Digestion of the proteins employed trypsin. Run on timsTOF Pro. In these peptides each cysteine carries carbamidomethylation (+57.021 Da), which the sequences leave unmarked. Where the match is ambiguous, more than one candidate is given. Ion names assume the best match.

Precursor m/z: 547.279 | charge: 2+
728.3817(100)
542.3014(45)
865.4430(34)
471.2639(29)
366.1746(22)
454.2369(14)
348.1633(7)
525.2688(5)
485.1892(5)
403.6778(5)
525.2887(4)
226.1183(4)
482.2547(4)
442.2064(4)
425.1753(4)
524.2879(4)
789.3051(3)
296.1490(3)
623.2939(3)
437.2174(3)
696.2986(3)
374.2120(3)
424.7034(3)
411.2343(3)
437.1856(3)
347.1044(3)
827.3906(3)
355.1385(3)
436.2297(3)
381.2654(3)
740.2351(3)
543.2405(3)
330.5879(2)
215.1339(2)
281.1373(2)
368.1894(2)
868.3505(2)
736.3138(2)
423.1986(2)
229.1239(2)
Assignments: 728.38 y7 | 542.30 y6 | 865.44 y8 | 471.26 y5 | 366.17 b3 | 454.24 y5-NH3 | 348.16 b3-H2O | 226.12 internal APG | 623.29 b5 | 374.21 y4 | 424.70 b8^2+
Proposed peptide: DLHWAPGAAR
Assignment confidence: 99%
Other candidates: none close
Cleavages seen: 6 of 9
Measured neutral mass: 1092.543 Da